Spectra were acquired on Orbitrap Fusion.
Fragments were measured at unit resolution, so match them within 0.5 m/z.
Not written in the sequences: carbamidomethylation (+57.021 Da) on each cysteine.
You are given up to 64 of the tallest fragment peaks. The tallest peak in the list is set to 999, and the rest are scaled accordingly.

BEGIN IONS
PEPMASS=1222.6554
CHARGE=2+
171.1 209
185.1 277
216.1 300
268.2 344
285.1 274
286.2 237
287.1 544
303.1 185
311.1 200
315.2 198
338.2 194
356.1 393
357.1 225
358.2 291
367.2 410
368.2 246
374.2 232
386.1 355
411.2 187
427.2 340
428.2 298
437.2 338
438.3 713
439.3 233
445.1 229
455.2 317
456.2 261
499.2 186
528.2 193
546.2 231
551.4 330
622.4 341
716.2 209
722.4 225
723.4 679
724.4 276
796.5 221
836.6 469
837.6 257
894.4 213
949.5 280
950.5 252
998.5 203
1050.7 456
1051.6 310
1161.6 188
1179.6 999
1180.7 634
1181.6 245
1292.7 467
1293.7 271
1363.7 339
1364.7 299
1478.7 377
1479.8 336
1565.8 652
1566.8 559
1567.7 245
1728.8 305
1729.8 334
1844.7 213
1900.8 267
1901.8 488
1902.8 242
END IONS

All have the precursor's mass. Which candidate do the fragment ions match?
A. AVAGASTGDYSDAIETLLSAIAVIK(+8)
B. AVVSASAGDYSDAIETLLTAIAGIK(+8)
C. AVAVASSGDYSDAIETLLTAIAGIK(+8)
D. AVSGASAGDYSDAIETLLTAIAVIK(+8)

AVSGASAGDYSDAIETLLTAIAVIK(+8), candidate D. A count of matched b and y ions gives 6 for A, 4 for B, 3 for C and 20 for D.

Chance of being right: 0.99
Identified fragments:
1179.6  y11
438.3  y4
723.4  y7
1565.8  y15
1180.7  y11 isotope
1566.8  y15 isotope
287.1  a4
836.6  y8
1292.7  y12
1050.7  y10
367.2  y3
1478.7  y14
386.1  b5
268.2  y2
622.4  y6
1363.7  y13
1479.8  y14 isotope
1729.8  y16 isotope
551.4  y5
455.2  b6-18
1051.6  y10 isotope
1728.8  y16
1364.7  y13 isotope
358.2  a5
949.5  y9
724.4  y7 isotope
1293.7  y12 isotope
837.6  y8 isotope
439.3  y4 isotope
445.1  a6
716.2  b9
171.1  b2
315.2  b4
1161.6  y11-18